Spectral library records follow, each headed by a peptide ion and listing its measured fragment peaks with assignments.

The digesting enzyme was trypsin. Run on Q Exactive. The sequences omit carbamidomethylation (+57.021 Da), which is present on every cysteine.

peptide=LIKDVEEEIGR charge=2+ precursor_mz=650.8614
101.33	5	?
106.68	5	?
129.10	90	?
135.97	5	?
136.08	8	?
144.36	5	?
147.41	5	?
175.12	9	y1
182.08	5	?
199.18	39	a2
200.54	5	?
345.22	7	y3
442.59	18	?
474.27	8	y4
537.74	1	?
557.47	6	?
602.24	6	?
603.31	9	y5
679.49	8	?
732.35	30	y6
831.42	57	y7
946.45	100	y8
947.42	5	?
997.71	10	?
1074.54	81	y9
P(correct): 99%